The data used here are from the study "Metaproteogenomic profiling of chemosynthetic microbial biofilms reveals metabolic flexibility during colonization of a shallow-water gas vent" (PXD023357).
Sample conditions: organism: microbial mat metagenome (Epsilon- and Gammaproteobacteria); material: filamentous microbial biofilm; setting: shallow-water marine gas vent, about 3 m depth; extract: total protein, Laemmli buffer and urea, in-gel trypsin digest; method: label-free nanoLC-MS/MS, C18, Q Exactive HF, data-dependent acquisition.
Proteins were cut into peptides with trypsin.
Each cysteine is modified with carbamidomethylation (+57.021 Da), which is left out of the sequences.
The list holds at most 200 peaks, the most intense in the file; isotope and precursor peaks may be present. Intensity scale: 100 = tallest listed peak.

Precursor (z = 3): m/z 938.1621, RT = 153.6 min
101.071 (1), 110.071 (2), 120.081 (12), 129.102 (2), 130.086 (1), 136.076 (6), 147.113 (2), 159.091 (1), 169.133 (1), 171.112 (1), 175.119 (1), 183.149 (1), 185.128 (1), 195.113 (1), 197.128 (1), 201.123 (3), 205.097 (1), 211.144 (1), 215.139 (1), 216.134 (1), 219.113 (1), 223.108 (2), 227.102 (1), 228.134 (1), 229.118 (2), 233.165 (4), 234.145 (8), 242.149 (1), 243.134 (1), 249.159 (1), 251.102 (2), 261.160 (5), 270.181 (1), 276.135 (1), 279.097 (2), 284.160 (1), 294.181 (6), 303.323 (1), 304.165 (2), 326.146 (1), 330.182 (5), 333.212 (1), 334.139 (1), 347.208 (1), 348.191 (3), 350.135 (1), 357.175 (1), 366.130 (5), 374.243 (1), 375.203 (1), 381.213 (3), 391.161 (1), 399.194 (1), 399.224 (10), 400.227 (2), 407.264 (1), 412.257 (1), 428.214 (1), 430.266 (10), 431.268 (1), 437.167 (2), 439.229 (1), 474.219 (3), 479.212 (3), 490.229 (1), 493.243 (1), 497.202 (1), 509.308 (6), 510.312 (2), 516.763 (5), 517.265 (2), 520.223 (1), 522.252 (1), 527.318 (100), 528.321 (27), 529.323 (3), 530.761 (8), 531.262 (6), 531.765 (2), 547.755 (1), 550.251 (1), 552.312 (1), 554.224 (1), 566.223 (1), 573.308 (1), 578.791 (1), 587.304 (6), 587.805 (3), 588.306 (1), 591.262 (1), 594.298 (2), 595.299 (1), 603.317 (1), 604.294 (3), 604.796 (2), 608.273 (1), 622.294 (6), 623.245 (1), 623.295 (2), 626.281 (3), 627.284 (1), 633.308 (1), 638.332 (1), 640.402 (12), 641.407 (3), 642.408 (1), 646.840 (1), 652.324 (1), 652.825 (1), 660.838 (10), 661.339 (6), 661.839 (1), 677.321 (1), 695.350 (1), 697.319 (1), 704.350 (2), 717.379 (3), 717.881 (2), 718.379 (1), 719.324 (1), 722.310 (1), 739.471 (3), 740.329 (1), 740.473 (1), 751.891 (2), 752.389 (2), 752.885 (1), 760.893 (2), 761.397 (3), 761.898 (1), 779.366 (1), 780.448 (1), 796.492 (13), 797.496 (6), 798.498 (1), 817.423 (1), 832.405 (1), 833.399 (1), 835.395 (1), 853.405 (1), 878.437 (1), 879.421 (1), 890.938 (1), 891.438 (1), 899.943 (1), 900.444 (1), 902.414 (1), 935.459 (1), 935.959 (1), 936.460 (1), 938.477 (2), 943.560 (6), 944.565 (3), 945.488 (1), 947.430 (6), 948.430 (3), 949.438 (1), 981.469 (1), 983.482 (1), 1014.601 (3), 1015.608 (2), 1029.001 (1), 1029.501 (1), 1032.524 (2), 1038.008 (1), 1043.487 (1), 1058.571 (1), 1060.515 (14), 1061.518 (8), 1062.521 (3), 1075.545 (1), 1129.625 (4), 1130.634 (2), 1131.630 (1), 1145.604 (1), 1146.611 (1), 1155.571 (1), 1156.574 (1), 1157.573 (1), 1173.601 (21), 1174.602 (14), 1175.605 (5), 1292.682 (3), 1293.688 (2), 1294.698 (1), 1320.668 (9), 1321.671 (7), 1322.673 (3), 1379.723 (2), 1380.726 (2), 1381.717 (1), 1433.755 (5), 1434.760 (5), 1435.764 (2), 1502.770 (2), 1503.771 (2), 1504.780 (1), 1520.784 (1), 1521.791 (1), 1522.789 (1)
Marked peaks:
147.113,y1+ +K
234.145,y2+ +S
333.212,y3+ +V
430.266,y4+ +P
527.318,y5+ +P
640.402,y6+ +I
739.471,y7+ +V
796.492,y8+ +G
943.560,y9+ +F
1014.601,y10+ +A
1129.625,y11+ +D
1292.682,y12+ +Y
1379.723,y13+ +S
229.118,b2+ +DL
357.175,b3+ +Q
428.214,b4+ +A
622.294,b6+ +GH
947.430,b9+ +PNN
474.219,b9++
1060.515,b10+ +I
530.761,b10++
1173.601,b11+ +I
587.304,b11++
1320.668,b12+ +F
660.838,b12++
1433.755,b13+ +L
717.379,b13++
1520.784,b14+ +S
760.893,b14++
899.943,b16++ +YD
935.459,b17++ +A
129.102,y1-H2O+
130.086,y1-NH3+
216.134,y2-H2O+
412.257,y4-H2O+
509.308,y5-H2O+
638.332,y12-NH3++
1043.487,b10-NH3+
522.252,b10-NH3++
1156.574,b11-NH3+
578.791,b11-NH3++
652.324,b12-NH3++
1502.770,b14-H2O+
751.891,b14-H2O++
752.389,b14-NH3++
890.938,b16-H2O++
201.123,a2+
594.298,a6+
1032.524,a10+
1145.604,a11+
169.133,int PV-CO
183.149,int IP-CO
195.113,int PP
197.128,int PV
205.097,int FG
211.144,int IP
219.113,int AF
223.108,int SY-CO
228.134,int NI
233.165,int IF-CO
242.149,int LQ
251.102,int SY
261.160,int IF
270.181,int GVI
276.135,int AFG
279.097,int YD
284.160,int PVS
294.181,int PPV
304.165,int FGV
326.146,int PNN
330.182,int FLS-H2O
334.139,int DAF
348.191,int FLS
350.135,int YDA
366.130,int SYD
374.243,int IIF
375.203,int AFGV
381.213,int PPVS
391.161,int DAFG
407.264,int VIPP
437.167,int SYDA
439.229,int PNNI
479.212,int LSYD
497.202,int YDAF
552.312,int PNNII
101.071,imm Q
110.071,imm H
120.081,imm F
136.076,imm Y
431.268,y4+ M+1
510.312,y5-H2O+ M+1
528.321,y5+ M+1
529.323,y5+ M+2
531.262,b10++ M+1
531.765,b10++ M+2
587.805,b11++ M+1
588.306,b11++ M+2
595.299,a6+ M+1
623.295,b6+ M+1
641.407,y6+ M+1
642.408,y6+ M+2
652.825,b12-NH3++ M+1
661.339,b12++ M+1
661.839,b12++ M+2
717.881,b13++ M+1
718.379,b13++ M+2
740.473,y7+ M+1
752.885,b14-NH3++ M+1
761.397,b14++ M+1
761.898,b14++ M+2
797.496,y8+ M+1
798.498,y8+ M+2
891.438,b16-H2O++ M+1
900.444,b16++ M+1
935.959,b17++ M+1
936.460,b17++ M+2
944.565,y9+ M+1
948.430,b9+ M+1
949.438,b9+ M+2
1015.608,y10+ M+1
1061.518,b10+ M+1
1062.521,b10+ M+2
1130.634,y11+ M+1
1131.630,y11+ M+2
1157.573,b11-NH3+ M+1
1174.602,b11+ M+1
1175.605,b11+ M+2
1293.688,y12+ M+1
1294.698,y12+ M+2
1321.671,b12+ M+1
1322.673,b12+ M+2
1380.726,y13+ M+1
1434.760,b13+ M+1
1435.764,b13+ M+2
1503.771,b14-H2O+ M+1
1504.780,b14-H2O+ M+2
1521.791,b14+ M+1
1522.789,b14+ M+2
Sequences that fit:
* DLQAGHPNNIIFLSYDAFGVIPPVSK (99%)
Modified residues: none; Precursor mass error: +1.7 ppm; Bond coverage: 21 of 25; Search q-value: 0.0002; Measured neutral mass: 2811.464 Da